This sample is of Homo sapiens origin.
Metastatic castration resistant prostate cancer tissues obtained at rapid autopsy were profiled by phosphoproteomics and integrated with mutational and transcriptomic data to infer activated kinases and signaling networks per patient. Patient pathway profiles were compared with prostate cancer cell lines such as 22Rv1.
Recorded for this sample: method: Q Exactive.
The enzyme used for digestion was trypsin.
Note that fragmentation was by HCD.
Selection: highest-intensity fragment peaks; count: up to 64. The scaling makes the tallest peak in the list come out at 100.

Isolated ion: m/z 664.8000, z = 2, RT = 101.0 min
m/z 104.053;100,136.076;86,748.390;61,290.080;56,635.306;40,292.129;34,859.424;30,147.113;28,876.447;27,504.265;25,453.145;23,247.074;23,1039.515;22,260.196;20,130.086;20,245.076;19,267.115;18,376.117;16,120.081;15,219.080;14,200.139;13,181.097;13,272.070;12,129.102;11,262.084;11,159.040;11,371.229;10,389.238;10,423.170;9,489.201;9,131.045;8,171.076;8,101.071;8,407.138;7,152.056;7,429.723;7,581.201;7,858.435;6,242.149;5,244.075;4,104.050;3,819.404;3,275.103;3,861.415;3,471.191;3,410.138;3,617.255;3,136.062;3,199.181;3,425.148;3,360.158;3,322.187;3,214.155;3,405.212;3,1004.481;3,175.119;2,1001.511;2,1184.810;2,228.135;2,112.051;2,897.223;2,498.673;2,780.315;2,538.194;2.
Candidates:
1. [+43.0058]-DMYQIMDEIK, almost certain
Formula: C56H89N13O20S2; Error: +5.0 ppm; From protein: Alanine--glyoxylate aminotransferase (AGXT, P21549); Position in protein: 52-61; Observed mass: 1327.585 Da; Order not fixed by the main ion series: none
Ion assignments:
101.071  Imm-Q
104.053  Imm-M
129.102  y1-H2O
130.086  y1-NH3
131.045  a1
136.076  Imm-Y
147.113  y1
159.040  b1
214.155  int. QI-CO
219.080  int. MD-CO
242.149  int. QI
245.076  int. DE
247.074  int. MD
260.196  y2
262.084  a2
272.070  b2-H2O
290.080  b2
292.129  int. YQ
360.158  int. IMD
371.229  y3-H2O
376.117  int. MDE
389.238  y3
405.212  int. YQI
423.170  int. MYQ
425.148  a3
429.723  y7-H2O 2+
453.145  b3
489.201  int. IMDE
504.265  y4
581.201  b4
635.306  y5
748.390  y6
858.435  y7-H2O
859.424  y7-NH3
876.447  y7
1039.515  y8